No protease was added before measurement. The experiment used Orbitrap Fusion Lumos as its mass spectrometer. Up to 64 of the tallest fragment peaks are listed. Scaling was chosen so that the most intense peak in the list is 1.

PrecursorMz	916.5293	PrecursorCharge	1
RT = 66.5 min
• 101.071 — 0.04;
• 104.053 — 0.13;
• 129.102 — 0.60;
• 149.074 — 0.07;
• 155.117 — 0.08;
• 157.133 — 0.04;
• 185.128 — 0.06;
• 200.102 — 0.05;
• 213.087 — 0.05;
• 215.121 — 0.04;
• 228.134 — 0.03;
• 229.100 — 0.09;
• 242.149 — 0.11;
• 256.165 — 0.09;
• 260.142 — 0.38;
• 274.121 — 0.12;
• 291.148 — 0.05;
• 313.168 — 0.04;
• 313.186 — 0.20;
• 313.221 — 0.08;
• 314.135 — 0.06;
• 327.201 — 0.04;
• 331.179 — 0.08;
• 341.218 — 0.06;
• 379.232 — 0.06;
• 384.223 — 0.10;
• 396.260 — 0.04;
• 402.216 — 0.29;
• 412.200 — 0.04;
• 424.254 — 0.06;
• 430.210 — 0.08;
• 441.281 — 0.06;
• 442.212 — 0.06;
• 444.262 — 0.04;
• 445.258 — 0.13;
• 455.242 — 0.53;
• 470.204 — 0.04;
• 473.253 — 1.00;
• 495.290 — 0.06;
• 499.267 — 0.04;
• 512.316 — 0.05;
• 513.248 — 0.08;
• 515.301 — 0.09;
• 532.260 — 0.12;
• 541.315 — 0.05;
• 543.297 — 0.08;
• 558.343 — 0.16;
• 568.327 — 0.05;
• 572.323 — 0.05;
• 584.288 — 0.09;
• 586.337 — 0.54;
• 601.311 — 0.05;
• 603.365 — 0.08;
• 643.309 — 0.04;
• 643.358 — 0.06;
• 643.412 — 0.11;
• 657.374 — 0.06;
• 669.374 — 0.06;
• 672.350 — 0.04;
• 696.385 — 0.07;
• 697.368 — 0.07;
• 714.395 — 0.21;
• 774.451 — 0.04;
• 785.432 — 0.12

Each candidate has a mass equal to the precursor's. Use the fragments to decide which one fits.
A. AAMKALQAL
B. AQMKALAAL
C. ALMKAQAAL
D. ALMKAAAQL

A, sequence AAMKALQAL. b and y ions with a match: 8 for A, 4 for B, 6 for C and 6 for D.

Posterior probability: 0.99
Assigned peaks:
473.25  b5+
586.34  b6+
455.24  b5-H2O+
260.14  int MK
402.22  b4+
714.40  b7+
313.19  y3-H2O+
558.34  a6+
104.05  immonium M
445.26  a5+
785.43  b8+
274.12  b3+
242.15  int LQ
643.41  y6+
384.22  int ALQA
331.18  int AMK
313.22  int KAL
697.37  b7-NH3+
696.39  b7-H2O+
185.13  y2-H2O+
441.28  int KALQ
568.33  b6-H2O+
200.10  int QA
101.07  immonium Q
774.45  y7+
444.26  int MKAL